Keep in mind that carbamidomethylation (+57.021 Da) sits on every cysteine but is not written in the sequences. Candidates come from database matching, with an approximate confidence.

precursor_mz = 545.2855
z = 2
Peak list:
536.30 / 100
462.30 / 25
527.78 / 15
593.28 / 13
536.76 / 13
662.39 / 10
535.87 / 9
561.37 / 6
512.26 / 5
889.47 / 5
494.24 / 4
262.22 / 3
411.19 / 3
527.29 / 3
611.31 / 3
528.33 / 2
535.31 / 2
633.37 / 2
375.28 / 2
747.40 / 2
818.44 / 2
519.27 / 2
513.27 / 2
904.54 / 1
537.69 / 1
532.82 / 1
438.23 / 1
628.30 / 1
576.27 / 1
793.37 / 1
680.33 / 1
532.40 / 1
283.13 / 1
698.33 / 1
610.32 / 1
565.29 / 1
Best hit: QGGGQTVSLSR (prob. 99%)
Formula: C43H76N16O17 | Calculated mass: 1088.5574 Da | Backbone bonds with an ion: 5 of 10 | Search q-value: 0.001 | Order not shown by the fragments: Q1-Q5, S10-R11
Annotation:
  262.22 y2
  375.28 y3
  411.19 b5-17
  462.30 y4
  512.26 b6-17
  513.27 b6-17+i
  536.30 precursor-18^2
  561.37 y5
  611.31 b7-17
  628.30 b7
  662.39 y6

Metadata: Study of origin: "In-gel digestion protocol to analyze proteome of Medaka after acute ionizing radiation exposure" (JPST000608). Protease used: trypsin. Fragment masses are of low resolution, good to about 0.5 m/z.